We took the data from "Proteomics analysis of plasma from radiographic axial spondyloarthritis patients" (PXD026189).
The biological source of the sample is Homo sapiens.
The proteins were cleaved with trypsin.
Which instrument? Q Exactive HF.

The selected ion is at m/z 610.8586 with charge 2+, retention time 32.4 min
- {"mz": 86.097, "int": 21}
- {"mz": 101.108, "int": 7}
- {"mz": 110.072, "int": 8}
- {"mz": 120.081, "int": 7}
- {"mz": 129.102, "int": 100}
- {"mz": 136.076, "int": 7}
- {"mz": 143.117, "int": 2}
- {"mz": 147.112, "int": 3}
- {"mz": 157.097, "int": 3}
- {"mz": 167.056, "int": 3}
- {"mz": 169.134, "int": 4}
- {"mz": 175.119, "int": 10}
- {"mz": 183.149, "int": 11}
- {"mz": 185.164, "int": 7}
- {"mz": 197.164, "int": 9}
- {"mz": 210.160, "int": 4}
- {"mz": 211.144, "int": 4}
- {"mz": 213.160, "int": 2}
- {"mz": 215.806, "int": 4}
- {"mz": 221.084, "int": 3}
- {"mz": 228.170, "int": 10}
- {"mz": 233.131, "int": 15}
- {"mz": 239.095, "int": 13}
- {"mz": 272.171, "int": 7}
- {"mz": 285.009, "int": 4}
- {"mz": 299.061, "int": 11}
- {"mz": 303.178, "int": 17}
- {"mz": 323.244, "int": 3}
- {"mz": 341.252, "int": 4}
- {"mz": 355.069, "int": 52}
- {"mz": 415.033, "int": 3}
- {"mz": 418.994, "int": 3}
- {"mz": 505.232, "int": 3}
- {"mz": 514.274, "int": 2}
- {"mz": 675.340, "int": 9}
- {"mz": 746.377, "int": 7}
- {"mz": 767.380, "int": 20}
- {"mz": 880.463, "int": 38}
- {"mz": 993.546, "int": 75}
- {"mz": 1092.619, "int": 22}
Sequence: KVLLM[Oxidation]GKSGSGK
Reliability: high
Formula: C52H97N15O16S; Theoretical neutral mass: 1219.6958 Da; Precursor error: +5.6 ppm; Matched intensity: 58%; Cleavages seen: 5 of 11; Observed mass: 1219.703 Da; Order taken from the database: M5-G11
Assigned peaks: 86.097: imm(L/I), 101.108: a1, 129.102: y1-H2O, 147.112: y1, 210.160: b2-H2O, 211.144: b2-NH3, 228.170: b2, 323.244: b3-H2O, 341.252: b3, 767.380: y8, 880.463: y9, 993.546: y10, 1092.619: y11